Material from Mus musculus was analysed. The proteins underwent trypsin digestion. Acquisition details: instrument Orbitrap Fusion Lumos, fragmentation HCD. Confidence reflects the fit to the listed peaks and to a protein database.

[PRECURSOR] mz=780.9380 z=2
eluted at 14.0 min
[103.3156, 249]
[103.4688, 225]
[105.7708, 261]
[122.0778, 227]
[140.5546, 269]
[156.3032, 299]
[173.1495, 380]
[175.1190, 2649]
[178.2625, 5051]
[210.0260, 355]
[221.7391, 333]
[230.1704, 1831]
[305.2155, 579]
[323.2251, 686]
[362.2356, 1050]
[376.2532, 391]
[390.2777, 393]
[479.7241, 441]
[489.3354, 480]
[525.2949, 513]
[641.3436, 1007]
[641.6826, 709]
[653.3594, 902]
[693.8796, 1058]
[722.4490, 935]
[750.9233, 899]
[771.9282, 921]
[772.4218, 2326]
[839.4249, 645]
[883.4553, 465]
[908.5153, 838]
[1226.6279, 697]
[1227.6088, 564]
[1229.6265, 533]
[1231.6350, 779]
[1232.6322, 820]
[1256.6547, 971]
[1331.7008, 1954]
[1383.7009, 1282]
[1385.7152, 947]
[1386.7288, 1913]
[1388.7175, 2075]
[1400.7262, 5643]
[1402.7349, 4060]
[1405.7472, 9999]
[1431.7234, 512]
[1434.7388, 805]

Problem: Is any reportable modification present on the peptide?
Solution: Yes. The peptide carries the following: a TMTpro tag on the N-terminus and a TMTpro tag on K6.

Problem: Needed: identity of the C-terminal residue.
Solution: Arginine, R.

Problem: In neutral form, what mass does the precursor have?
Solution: 1559.861 Da. Working: subtract the proton mass 1.00728 from the m/z, then multiply by 2.

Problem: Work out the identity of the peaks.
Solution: 175.12 is y1 +R, 722.45 is y3 +K[+304.2071]D, 908.52 is y5 +GE, 362.24 is b1 +[+304.2071]-G, 525.29 is b2 +Y, 653.36 is b3 +Q, 839.42 is b5 +GE, 693.88 is b7(2+) +K[+304.2071]D, 771.93 is parent-18(2+), 772.42 is parent-17(2+), 305.22 is whole tag

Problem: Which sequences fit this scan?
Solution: [+304.2071]-GYQGEK[+304.2071]DR (confidence 0.98)

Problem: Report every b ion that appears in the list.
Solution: b1, b2, b3, b5 and b7.

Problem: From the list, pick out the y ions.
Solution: y1, y3 and y5.

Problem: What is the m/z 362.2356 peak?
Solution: Ion: b1. m/z: 362.2356. Corresponds to the first residue (G), charge 1+.